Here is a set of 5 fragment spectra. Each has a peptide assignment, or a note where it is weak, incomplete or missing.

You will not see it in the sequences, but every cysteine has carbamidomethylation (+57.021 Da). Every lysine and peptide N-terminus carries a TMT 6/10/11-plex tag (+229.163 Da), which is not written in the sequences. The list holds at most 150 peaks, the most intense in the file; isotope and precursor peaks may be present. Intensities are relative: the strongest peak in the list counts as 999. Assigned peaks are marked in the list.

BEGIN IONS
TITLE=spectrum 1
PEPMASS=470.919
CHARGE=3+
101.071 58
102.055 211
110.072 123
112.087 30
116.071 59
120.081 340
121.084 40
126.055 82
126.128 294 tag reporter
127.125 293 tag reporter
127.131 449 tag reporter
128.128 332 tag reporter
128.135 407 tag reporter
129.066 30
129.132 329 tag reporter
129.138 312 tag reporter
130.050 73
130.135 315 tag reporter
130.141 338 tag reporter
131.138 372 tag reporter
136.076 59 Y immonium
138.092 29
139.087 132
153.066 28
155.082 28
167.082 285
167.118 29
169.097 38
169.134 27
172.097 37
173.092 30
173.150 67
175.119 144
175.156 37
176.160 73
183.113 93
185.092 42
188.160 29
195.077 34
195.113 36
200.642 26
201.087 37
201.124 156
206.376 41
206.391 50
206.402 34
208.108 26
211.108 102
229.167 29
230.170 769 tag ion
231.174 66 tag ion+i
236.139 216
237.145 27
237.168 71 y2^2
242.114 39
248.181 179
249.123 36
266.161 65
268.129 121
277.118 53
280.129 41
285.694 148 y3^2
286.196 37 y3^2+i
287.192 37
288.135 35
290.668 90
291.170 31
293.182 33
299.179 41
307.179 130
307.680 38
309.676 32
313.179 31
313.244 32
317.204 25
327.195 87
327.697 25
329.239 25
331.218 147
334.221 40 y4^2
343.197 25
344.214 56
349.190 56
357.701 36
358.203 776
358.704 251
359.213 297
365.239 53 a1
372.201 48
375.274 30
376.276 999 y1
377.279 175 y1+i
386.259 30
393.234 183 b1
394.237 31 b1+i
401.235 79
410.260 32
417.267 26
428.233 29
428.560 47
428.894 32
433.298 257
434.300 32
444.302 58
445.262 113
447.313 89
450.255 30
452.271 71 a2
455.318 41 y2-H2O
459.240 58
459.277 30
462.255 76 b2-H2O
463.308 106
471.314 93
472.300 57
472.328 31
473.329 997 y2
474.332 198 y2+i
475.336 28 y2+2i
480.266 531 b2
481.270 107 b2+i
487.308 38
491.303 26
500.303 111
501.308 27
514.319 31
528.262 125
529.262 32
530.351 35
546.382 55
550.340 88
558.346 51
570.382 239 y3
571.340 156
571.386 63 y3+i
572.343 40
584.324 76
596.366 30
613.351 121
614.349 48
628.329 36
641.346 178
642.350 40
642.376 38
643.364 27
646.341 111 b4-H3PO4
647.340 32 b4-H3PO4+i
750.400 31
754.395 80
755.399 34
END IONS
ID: YSPS(ph)PPPK
Est. probability: 0.98
Runners-up: -
PTMs: phosphorylation on S4
Share of listed intensity explained: 50%
Taxon: Homo sapiens

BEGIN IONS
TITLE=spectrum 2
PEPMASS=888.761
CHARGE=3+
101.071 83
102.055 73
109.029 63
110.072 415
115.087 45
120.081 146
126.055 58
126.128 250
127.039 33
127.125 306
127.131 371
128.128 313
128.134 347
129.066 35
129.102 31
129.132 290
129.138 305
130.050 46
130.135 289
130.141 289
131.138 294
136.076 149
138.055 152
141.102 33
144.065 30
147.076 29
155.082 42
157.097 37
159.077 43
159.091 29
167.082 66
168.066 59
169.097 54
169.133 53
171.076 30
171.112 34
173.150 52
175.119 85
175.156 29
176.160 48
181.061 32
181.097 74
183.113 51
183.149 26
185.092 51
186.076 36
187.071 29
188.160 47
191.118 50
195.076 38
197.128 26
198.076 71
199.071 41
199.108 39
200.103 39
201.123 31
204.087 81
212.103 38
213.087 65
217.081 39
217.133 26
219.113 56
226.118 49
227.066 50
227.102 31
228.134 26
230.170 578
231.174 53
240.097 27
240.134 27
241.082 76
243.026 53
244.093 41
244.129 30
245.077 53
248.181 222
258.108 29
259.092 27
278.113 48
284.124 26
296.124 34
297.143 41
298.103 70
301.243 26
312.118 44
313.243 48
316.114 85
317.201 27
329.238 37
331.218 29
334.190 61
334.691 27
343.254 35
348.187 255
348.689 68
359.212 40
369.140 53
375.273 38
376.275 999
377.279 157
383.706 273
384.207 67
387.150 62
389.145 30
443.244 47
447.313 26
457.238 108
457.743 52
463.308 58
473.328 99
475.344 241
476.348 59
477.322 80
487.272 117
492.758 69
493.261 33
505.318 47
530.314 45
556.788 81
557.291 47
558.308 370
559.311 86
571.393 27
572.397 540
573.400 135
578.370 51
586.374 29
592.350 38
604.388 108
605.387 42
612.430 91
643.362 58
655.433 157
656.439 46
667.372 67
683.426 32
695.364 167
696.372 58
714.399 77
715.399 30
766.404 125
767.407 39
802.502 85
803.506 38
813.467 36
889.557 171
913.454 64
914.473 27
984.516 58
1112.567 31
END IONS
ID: no reliable match

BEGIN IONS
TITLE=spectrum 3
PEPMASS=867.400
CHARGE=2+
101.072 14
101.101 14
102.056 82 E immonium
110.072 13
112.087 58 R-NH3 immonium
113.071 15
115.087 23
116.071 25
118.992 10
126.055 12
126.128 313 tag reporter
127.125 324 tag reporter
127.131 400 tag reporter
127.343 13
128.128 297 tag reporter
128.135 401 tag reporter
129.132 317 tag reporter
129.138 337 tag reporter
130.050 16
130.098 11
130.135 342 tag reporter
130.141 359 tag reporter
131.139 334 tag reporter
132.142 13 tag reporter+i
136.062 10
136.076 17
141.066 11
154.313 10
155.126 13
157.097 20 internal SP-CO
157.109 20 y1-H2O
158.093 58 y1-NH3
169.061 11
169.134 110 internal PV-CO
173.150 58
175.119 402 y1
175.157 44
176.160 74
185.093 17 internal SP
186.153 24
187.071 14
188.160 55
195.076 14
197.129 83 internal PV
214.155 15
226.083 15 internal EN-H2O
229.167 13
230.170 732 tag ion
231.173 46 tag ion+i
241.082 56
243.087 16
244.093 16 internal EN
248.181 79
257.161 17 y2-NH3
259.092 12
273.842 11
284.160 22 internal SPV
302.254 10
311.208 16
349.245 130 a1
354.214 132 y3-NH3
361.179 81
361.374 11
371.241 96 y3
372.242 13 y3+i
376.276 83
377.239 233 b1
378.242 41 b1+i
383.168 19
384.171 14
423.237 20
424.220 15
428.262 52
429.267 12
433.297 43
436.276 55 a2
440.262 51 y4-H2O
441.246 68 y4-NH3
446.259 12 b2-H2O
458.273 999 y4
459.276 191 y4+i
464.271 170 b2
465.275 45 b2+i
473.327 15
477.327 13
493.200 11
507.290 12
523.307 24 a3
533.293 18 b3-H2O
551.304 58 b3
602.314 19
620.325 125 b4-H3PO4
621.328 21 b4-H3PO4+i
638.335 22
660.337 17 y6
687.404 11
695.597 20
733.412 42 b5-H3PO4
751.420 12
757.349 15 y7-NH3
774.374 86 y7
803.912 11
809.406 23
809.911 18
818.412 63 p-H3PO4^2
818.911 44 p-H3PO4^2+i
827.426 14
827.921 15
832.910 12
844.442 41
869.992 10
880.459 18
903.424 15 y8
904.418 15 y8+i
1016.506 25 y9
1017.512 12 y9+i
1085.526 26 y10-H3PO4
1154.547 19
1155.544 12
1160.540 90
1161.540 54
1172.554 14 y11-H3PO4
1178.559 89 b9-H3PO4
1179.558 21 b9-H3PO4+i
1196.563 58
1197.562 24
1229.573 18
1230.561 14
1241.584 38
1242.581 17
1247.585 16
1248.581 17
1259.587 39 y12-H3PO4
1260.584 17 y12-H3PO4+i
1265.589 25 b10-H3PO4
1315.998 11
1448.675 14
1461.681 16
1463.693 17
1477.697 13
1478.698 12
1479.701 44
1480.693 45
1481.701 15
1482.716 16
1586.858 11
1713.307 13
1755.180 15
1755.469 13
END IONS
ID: FSSS(ph)IENSDSPVR
Est. probability: 0.98
Runners-up: -
PTMs: phosphorylation on S4
Share of listed intensity explained: 80%
Taxon: Homo sapiens

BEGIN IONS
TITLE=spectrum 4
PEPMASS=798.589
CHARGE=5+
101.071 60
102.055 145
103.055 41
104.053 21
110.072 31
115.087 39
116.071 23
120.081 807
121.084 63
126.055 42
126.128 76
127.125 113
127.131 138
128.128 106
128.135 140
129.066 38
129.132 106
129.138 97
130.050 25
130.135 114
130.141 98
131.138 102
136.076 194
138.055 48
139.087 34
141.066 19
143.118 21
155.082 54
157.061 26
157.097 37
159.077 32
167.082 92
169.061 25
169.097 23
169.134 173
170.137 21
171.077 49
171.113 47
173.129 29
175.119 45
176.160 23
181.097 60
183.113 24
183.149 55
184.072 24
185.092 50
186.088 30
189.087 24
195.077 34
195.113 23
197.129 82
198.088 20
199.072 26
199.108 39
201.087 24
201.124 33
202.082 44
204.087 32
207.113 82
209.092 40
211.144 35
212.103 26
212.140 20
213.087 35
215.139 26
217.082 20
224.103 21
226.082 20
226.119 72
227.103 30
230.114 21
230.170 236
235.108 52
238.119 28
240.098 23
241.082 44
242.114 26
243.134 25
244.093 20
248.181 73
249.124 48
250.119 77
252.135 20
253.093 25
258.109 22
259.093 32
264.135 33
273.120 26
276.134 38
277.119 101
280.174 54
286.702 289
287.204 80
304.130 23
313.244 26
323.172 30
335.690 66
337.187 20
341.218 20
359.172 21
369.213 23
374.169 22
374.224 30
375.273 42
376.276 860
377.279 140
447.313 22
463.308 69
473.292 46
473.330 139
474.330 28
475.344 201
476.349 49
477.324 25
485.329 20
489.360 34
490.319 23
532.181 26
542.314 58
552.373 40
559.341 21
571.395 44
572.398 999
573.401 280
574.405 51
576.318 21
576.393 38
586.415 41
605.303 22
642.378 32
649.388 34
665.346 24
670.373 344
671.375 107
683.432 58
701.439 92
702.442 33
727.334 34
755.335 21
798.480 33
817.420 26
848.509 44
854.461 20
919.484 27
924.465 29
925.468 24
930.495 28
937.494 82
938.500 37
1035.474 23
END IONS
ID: not identified

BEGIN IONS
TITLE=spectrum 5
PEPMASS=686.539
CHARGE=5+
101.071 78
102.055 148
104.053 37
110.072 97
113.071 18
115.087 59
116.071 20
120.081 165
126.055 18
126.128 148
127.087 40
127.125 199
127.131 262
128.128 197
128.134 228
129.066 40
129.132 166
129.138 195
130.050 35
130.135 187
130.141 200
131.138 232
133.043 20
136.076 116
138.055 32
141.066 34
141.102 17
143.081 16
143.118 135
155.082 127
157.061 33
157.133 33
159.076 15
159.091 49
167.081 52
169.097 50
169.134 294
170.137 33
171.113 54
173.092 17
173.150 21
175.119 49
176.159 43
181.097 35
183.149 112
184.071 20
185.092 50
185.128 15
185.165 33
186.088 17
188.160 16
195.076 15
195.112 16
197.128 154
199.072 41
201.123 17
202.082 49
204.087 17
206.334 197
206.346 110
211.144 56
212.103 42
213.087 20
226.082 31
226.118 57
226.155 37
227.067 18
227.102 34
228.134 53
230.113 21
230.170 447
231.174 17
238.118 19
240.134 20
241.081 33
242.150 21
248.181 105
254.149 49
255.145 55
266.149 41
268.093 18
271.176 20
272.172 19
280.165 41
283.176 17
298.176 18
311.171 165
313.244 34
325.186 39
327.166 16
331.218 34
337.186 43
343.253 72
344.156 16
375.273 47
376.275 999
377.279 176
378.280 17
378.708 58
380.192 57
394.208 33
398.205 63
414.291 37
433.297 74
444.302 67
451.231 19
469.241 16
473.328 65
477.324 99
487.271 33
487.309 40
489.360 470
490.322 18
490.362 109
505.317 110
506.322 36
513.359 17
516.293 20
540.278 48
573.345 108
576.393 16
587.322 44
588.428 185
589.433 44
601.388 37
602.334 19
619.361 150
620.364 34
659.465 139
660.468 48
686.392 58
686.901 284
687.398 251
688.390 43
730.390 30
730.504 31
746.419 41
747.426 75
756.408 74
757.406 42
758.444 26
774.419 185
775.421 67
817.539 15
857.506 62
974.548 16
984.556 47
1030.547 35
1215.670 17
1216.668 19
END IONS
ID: none found

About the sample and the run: Sample species: Homo sapiens. Recorded on Q Exactive.